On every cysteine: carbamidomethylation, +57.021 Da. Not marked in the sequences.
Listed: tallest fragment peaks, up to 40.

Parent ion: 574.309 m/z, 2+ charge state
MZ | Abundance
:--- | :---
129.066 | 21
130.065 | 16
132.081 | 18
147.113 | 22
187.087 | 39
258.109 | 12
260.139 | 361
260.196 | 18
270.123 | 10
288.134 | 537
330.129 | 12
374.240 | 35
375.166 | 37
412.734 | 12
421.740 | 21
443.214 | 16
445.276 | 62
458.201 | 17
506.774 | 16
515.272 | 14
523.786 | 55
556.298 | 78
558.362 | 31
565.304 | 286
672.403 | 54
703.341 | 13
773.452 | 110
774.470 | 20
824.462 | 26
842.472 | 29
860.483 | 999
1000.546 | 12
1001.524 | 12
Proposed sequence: TWSTNLANIK
Reliability: near certain
Alternatives: none
Chemical formula: C51H82N14O16 | Theoretical neutral mass: 1146.6033 Da | Bond coverage: 9 of 9 | Residues whose order the peaks leave open: none
Identified fragments: y1 = 147.11, a2 = 260.14, y2 = 260.20, b2-H2O = 270.12, b2 = 288.13, y3 = 374.24, b3 = 375.17, y8-H2O^2 = 421.74, y4 = 445.28, b4-H2O = 458.20, y9-NH3^2 = 515.27, y9^2 = 523.79, y5 = 558.36, p-H2O^2 = 565.30, y6 = 672.40, b6 = 703.34, y7 = 773.45, y8-H2O = 842.47, y8 = 860.48

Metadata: MS/MS fragmentation: HCD. Source: synthetic peptides.